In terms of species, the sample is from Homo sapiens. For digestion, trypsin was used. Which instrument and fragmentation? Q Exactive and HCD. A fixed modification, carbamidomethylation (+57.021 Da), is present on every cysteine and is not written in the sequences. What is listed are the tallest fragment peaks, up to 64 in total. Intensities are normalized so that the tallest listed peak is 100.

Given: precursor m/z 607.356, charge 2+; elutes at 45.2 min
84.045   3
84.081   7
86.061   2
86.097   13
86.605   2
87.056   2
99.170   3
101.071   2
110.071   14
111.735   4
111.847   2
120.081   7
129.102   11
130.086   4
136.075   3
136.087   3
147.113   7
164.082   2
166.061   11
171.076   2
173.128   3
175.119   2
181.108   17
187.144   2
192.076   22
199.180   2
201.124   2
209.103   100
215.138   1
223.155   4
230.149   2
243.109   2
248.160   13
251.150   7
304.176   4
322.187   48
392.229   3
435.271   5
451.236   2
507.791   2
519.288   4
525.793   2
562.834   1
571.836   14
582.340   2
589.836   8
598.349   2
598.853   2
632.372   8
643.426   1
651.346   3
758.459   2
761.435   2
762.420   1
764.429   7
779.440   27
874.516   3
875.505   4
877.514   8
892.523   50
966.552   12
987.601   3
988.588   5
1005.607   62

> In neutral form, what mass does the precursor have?
The expression (m/z − 1.00728) × 2 evaluates to 1212.697 Da.

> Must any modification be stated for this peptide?
No modifications to list.

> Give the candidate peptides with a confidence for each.
- AHLLFLRDTK (confidence 0.99)

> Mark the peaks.
Imm-K-NH3 84.081; Imm-L/I 86.097; Imm-H 110.071; Imm-F 120.081; y(1)-H2O 129.102; y(1)-NH3 130.086; y(1) 147.113; a(2) 181.108; b(2) 209.103; internal HL-CO 223.155; y(2)-H2O 230.149; y(2) 248.160; internal HL 251.150; b(3)-H2O 304.176; b(3) 322.187; b(4) 435.271; y(4) 519.288; b(9)-NH3++ 525.793; y(9)-H2O++ 562.834; y(9)++ 571.836; b(5) 582.340; parent-H2O++ 598.349; parent-H2O++ 13C 598.853; y(5) 632.372; y(6)-H2O 761.435; y(6)-NH3 762.420; y(6) 779.440; y(7)-H2O 874.516; y(7)-NH3 875.505; y(7) 892.523; b(8) 966.552; y(8)-H2O 987.601; y(8)-NH3 988.588; y(8) 1005.607

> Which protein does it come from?
Alpha-1-acid glycoprotein 2 (ORM2, P19652), residues 117 to 126.

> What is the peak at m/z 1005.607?
m/z 1005.607 represents y(8), namely the last 8 residues (LLFLRDTK), charge 1+.